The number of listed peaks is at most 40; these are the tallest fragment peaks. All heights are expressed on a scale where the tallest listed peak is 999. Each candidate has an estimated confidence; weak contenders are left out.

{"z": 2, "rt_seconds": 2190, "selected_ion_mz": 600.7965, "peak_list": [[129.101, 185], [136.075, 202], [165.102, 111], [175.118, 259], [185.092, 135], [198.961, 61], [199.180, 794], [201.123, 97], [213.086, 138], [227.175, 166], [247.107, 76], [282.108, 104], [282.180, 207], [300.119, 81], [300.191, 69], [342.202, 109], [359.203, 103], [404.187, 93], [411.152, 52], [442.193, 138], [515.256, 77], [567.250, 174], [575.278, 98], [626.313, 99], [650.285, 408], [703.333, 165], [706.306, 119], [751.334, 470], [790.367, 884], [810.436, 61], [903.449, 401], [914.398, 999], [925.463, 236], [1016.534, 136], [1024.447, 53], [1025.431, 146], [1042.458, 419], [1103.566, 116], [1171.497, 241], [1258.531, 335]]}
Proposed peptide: FQDAISTYQK (fairly confident, 90%)
Formula: C54H81N13O18
Monoisotopic mass: 1199.5823 Da
Backbone bonds with an ion: 3 of 9
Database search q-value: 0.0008
Source protein: Putative DNAj (Hsp40) homolog, subfamily C, member (G4V985)
Order not fixed by the main ion series: F1-Q2, A4-I5, S6-K10
Identified fragments: 129.10 = y(1)-H2O, 136.08 = imm. Y, 575.28 = b(5), 626.31 = y(5), 810.44 = y(7), 925.46 = y(8)

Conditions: The material is from Schistosoma mansoni. Sample details: material: esophageal fragment of adult worm; time: adult, 45 days after mouse infection. The digestion used trypsin. The instrument used was Q Exactive HF.